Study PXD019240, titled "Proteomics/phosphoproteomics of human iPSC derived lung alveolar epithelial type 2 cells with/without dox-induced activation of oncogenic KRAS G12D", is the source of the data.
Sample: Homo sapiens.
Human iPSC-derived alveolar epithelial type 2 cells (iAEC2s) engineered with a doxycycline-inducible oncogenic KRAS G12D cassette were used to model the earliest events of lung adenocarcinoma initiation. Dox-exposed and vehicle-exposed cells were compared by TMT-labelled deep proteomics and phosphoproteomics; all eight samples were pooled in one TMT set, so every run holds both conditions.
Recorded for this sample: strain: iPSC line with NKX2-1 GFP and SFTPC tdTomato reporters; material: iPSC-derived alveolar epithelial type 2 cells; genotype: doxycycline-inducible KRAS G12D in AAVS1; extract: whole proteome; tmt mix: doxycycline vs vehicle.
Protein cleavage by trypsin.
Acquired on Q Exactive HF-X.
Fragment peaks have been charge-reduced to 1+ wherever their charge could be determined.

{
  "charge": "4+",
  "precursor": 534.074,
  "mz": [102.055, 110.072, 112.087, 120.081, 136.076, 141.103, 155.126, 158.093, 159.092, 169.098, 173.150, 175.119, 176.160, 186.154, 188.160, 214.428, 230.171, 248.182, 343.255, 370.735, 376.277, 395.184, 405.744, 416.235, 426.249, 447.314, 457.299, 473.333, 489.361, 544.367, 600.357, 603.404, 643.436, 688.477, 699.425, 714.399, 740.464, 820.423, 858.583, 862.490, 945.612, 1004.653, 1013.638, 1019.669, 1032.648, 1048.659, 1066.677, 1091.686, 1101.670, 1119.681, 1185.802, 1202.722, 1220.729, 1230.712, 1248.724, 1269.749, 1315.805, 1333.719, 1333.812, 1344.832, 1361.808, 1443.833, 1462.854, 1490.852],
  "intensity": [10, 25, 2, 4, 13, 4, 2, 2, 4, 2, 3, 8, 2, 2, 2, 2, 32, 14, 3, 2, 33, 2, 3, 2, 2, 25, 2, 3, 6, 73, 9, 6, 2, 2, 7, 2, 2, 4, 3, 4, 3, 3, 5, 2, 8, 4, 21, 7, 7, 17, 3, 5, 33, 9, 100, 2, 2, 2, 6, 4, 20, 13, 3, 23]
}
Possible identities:
1) (+229.16)-TK(+229.16)LGSSSEIEVPAK(+229.16)	0.99
Modified residues: a TMT 6/10/11-plex tag on the N-terminus, a TMT 6/10/11-plex tag on K2 and a TMT 6/10/11-plex tag on K14
Intensity explained: 68%
Precursor neutral mass: 2132.267 Da
Residues the ladder does not order: T1-K2, L3-G4
Fragment assignments:
ion	m/z
immonium E	102.055
int(PA-CO)	141.103
int(PA)	169.098
cleaved tag	230.171
y1	376.277
y2	447.314
y3	544.367
y4	643.436
b2	688.477
y12-H2O 2+	714.399
b4	858.583
b5	945.612
a6	1004.653
b6	1032.648
a7	1091.686
b7-H2O	1101.670
b7	1119.681
a8	1220.729
b8-H2O	1230.712
b8	1248.724
a9	1333.812
b9	1361.808
a10	1462.854
b10	1490.852